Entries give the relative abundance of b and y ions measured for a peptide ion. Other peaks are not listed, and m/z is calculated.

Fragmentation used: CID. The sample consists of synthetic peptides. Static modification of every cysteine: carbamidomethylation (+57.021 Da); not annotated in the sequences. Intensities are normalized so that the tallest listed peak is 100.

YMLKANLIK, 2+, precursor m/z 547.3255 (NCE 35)
244.1656 | 25 y4²⁺
260.1969 | 11 y2
295.1111 | 30 b2
373.2809 | 9 y3
400.2737 | 25 y7²⁺
408.1952 | 6 b3
417.7307 | 1 b7²⁺
465.7939 | 11 y8²⁺
474.2728 | 2 b8²⁺
487.3239 | 3 y4
536.2901 | 5 b4
558.3610 | 1 y5
607.3272 | 4 b5
686.4559 | 39 y6
721.3702 | 5 b6
799.5400 | 100 y7
834.4542 | 17 b7
930.5805 | 6 y8
947.5383 | 28 b8

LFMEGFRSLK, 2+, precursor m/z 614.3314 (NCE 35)
260.1969 | 4 y2
261.1598 | 37 b2
347.2289 | 13 y3
354.2136 | 2 y6²⁺
392.2002 | 6 b3
418.7349 | 5 y7²⁺
441.2206 | 2 b7²⁺
484.2551 | 100 y8²⁺
503.3300 | 13 y4
521.2429 | 12 b4
541.2786 | 4 b9²⁺
557.7893 | 72 y9²⁺
578.2643 | 4 b5
650.3984 | 15 y5
707.4199 | 66 y6
725.3327 | 3 b6
836.4625 | 57 y7
881.4338 | 16 b7
967.5030 | 91 y8
968.4658 | 44 b8
1081.5499 | 53 b9
1114.5714 | 4 y9

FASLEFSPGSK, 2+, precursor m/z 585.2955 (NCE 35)
219.1128 | 22 b2
234.1448 | 1 y2
291.1663 | 2 y3
306.1448 | 12 b3
311.6634 | 5 y6²⁺
376.1847 | 2 y7²⁺
388.2191 | 43 y4
419.2289 | 6 b4
432.7267 | 1 y8²⁺
475.2511 | 46 y5
476.2427 | 21 y9²⁺
511.7613 | 4 y10²⁺
548.2715 | 35 b5
622.3195 | 89 y6
695.3399 | 13 b6
751.3621 | 100 y7
782.3719 | 12 b7
864.4462 | 25 y8
879.4247 | 1 b8
951.4782 | 75 y9
1022.5153 | 6 y10
1023.4782 | 5 b10

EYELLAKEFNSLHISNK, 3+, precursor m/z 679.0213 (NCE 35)
261.1557 | 5 y2
293.1132 | 6 b2
299.6690 | 14 y5²⁺
348.1878 | 20 y3
356.2110 | 5 y6²⁺
399.7271 | 3 y7²⁺
422.1558 | 6 b3
424.2316 | 3 b7²⁺
456.7485 | 9 y8²⁺
461.2718 | 26 y4
488.7529 | 3 b8²⁺
530.2827 | 23 y9²⁺
535.2399 | 8 b4
562.2871 | 3 b9²⁺
594.8040 | 21 y10²⁺
598.3307 | 38 y5
619.3086 | 6 b10²⁺
648.3239 | 14 b5
658.8515 | 64 y11²⁺
662.8246 | 14 b11²⁺
694.3701 | 100 y12²⁺
711.4148 | 14 y6
719.3610 | 9 b6
750.9121 | 83 y13²⁺
787.8961 | 11 b13²⁺
798.4468 | 26 y7
807.4541 | 65 y14²⁺
844.4381 | 9 b14²⁺
847.4560 | 6 b7
871.9754 | 91 y15²⁺
887.9542 | 9 b15²⁺
912.4897 | 8 y8
944.9756 | 11 b16²⁺
953.5071 | 12 y16²⁺
976.4986 | 8 b8
1059.5582 | 6 y9
1123.5670 | 8 b9
1188.6007 | 5 y10

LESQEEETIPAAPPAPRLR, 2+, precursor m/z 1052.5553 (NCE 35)
458.2245 | 1 b4
474.7905 | 2 y9²⁺
523.3169 | 8 y10²⁺
541.3569 | 6 y4
579.8589 | 2 y11²⁺
587.2672 | 3 b5
612.3940 | 1 y5
630.3828 | 12 y12²⁺
694.9041 | 14 y13²⁺
709.4468 | 3 y6
716.3098 | 2 b6
759.4254 | 25 y14²⁺
806.4995 | 36 y7
823.9467 | 4 y15²⁺
845.3523 | 2 b7
877.5366 | 7 y8
887.9760 | 3 y16²⁺
931.4919 | 100 y17²⁺
946.4000 | 5 b8
948.5737 | 2 y9
1045.6265 | 13 y10
1059.4840 | 1 b9
1158.7106 | 5 y11
1259.7583 | 6 y12
1298.6111 | 1 b12
1388.8009 | 2 y13
1816.9076 | 1 b17
1929.9916 | 6 b18

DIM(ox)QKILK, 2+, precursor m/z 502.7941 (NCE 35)
147.1128 | 5 y1
260.1969 | 22 y2
373.2809 | 11 y3
388.7386 | 21 y6²⁺
445.2806 | 100 y7²⁺
632.3073 | 4 b5
745.3913 | 11 b6
858.4753 | 10 b7
889.5540 | 4 y7

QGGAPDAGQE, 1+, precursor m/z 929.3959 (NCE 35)
404.1776 | 3 y4
526.2256 | 5 b6
597.2627 | 9 b7
616.2573 | 100 y6
654.2842 | 5 b8
687.2944 | 8 y7
744.3159 | 7 y8
782.3428 | 15 b9
801.3373 | 3 y9

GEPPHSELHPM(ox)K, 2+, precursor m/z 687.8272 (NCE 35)
391.2010 | 5 y3
497.7424 | 6 y8²⁺
594.7952 | 100 y10²⁺
641.3439 | 2 y5
734.3104 | 1 b7
847.3945 | 1 b8
857.4186 | 2 y7
984.4534 | 7 b9
1091.5303 | 2 y9

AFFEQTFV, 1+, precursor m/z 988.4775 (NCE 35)
366.2024 | 2 y3
494.2609 | 3 y4
495.2238 | 4 b4
623.3035 | 14 y5
724.3301 | 40 b6
770.3719 | 5 y6
871.3985 | 100 b7

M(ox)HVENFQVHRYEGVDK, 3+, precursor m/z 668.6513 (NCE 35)
257.1099 | 1 b4²⁺
262.1397 | 3 y2
274.1397 | 2 y5²⁺
285.1016 | 8 b2
384.1700 | 6 b3
418.2296 | 5 y4
433.7220 | 2 y7²⁺
501.2291 | 2 b8²⁺
502.2514 | 4 y8²⁺
513.2126 | 4 b4
547.2722 | 3 y5
551.7856 | 4 y9²⁺
569.7585 | 4 b9²⁺
615.8149 | 8 y10²⁺
627.2555 | 8 b5
647.8091 | 100 b10²⁺
689.3491 | 3 y11²⁺
710.3356 | 2 y6
729.3408 | 3 b11²⁺
746.3706 | 12 y12²⁺
774.3239 | 2 b6
793.8621 | 11 b12²⁺
810.8919 | 43 y13²⁺
822.3728 | 6 b13²⁺
860.4261 | 87 y14²⁺
866.4366 | 6 y7
871.9070 | 9 b14²⁺
902.3825 | 2 b7
929.4205 | 21 b15²⁺
1001.4509 | 1 b8
1003.4955 | 3 y8

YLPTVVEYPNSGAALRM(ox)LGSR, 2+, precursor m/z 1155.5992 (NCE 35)
432.2565 | 5 y4
475.2551 | 5 b4
574.3235 | 5 b5
579.2919 | 5 y5
673.3920 | 17 b6
735.3930 | 5 y6
754.8856 | 100 y14²⁺
802.4345 | 20 b7
819.4069 | 2 y15²⁺
848.4771 | 2 y7
866.4568 | 2 b16²⁺
868.9410 | 5 y16²⁺
918.4753 | 12 y17²⁺
919.5142 | 7 y8
965.4979 | 20 b8
968.9991 | 5 y18²⁺
990.5513 | 12 y9
996.5166 | 5 b18²⁺
1017.5255 | 24 y19²⁺
1025.0273 | 2 b19²⁺
1047.5728 | 17 y10
1062.5507 | 17 b9
1068.5433 | 7 b20²⁺
1074.0675 | 5 y20²⁺
1134.6049 | 17 y11
1263.6256 | 5 b11
1345.7004 | 17 y13
1391.6842 | 5 b13
1462.7213 | 5 b14
1508.7638 | 10 y14
1637.8064 | 5 y15
1731.9065 | 20 b16
1736.8749 | 5 y16

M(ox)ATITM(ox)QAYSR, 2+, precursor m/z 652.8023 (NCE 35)
219.0798 | 21 b2
262.1510 | 25 y2
320.1275 | 12 b3
386.1763 | 2 y6²⁺
425.2143 | 40 y3
433.2115 | 7 b4
436.7002 | 5 y7²⁺
493.2422 | 2 y8²⁺
496.2514 | 21 y4
534.2592 | 5 b5
543.7661 | 15 y9²⁺
579.2846 | 2 y10²⁺
624.3100 | 31 y5
681.2946 | 5 b6
771.3454 | 29 y6
809.3532 | 9 b7
872.3931 | 100 y7
880.3903 | 15 b8
985.4772 | 44 y8
1043.4536 | 20 b9
1086.5248 | 42 y9
1130.4857 | 4 b10
1157.5619 | 3 y10